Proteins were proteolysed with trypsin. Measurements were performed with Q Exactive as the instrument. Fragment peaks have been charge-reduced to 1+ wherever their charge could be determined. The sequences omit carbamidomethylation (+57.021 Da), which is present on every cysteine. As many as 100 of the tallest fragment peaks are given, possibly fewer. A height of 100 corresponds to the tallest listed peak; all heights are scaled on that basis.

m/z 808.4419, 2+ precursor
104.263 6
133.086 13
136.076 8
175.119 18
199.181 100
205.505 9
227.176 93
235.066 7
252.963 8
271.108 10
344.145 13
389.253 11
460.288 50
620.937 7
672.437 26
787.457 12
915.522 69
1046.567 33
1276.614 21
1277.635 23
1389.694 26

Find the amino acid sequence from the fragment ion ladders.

Since the precursor at m/z 808.4419 has charge 2+, its neutral mass is 1614.869 Da.

y ladder (C-terminus first), start = water + proton (19.018):
y1 175.119: +156.101 = R
y3 389.253: +214.134 = possibly L/I + T
y4 460.288: +71.035 = A
y6 672.437: +212.149 = possibly L/I + V
y7 787.457: +115.020 = D
y8 915.522: +128.065 = Q
y9 1046.567: +131.045 = M
y11 1276.614: +230.047 = a mass that would fit D + D
y12 1389.694: +113.080 = L/I
From the end of the y ladder to the whole peptide (MH+): 226.18 = a mass that would fit L/I + L/I

The steps fix {226.18}L{230.047}MQD{212.149}A{214.134}R, where a mass stands for residues that they leave open. I and L are not distinguished.

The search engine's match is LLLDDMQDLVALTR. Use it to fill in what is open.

LL accounts for the 226.18 gap (calc. 226.168).
DD accounts for the 230.047 gap (calc. 230.054).
LV accounts for the 212.149 gap (calc. 212.152).
LT accounts for the 214.134 gap (calc. 214.132).
Whole peptide: calculated 1614.865 Da, measured 1614.869.

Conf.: almost certain
Peak annotations:
ion	m/z
y1	175.119
a2	199.181
b2	227.176
LDD internal	344.145
y3	389.253
y4	460.288
y6	672.437
y7	787.457
y8	915.522
y9	1046.567
y11	1276.614
y12	1389.694